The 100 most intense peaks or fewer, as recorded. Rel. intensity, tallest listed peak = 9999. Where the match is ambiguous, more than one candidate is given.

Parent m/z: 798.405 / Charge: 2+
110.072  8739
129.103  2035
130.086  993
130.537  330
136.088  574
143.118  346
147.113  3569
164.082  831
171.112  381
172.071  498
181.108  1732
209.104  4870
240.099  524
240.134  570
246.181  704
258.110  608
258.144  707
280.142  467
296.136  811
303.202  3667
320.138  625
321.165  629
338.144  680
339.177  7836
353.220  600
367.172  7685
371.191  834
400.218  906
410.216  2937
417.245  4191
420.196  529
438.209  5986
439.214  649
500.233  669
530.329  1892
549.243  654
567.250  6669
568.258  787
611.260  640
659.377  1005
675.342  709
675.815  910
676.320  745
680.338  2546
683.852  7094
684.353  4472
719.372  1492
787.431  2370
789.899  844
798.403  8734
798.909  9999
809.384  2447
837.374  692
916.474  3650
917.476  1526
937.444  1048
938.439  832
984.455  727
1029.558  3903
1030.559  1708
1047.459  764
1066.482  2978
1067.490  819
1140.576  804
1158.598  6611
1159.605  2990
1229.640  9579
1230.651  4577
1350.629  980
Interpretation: ASAHAEIEQELNGVK
Chance of being right: 99%
PTMs: none
Chemical formula: C67H110N20O25
Theoretical neutral mass: 1594.7951 Da
Cleavages seen: 13 of 14
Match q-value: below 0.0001
Neutral mass: 1594.795 Da
Order not fixed by the main ion series: A1-S2
Ion assignments:
m/z 110.07: immonium H
m/z 129.10: y(1)-18
m/z 130.09: y(1)-17
m/z 147.11: y(1)
m/z 172.07: internal-NG
m/z 181.11: internal-AH-28
m/z 209.10: internal-AH
m/z 240.10: internal-EQ-18
m/z 246.18: y(2)
m/z 258.11: internal-EQ
m/z 280.14: internal-AHA
m/z 296.14: internal-SAH
m/z 303.20: y(3)
m/z 320.14: internal-HAE-18
m/z 338.14: internal-HAE
m/z 339.18: a(4)
m/z 367.17: b(4)
m/z 371.19: internal-IEQ
m/z 400.22: y(4)-17
m/z 410.22: a(5)
m/z 417.25: y(4)
m/z 420.20: b(5)-18
m/z 438.21: b(5)
m/z 439.21: b(5)+i
m/z 500.23: internal-EIEQ
m/z 530.33: y(5)
m/z 549.24: b(6)-18
m/z 567.25: b(6)
m/z 568.26: b(6)+i
m/z 659.38: y(6)
m/z 675.34: y(12)-17^2
m/z 675.82: b(13)^2
m/z 676.32: b(13)^2+i
m/z 680.34: b(7)
m/z 683.85: y(12)^2
m/z 684.35: y(12)^2+i
m/z 719.37: y(13)^2
m/z 787.43: y(7)
m/z 789.90: p-17^2
m/z 798.40: p^2
m/z 798.91: p^2+i
m/z 809.38: b(8)
m/z 916.47: y(8)
m/z 917.48: y(8)+i
m/z 937.44: b(9)
m/z 1029.56: y(9)
m/z 1030.56: y(9)+i
m/z 1066.48: b(10)
m/z 1067.49: b(10)+i
m/z 1158.60: y(10)
m/z 1159.61: y(10)+i
m/z 1229.64: y(11)
m/z 1230.65: y(11)+i
m/z 1350.63: b(13)

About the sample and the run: The protease used was trypsin. The data come from Q Exactive.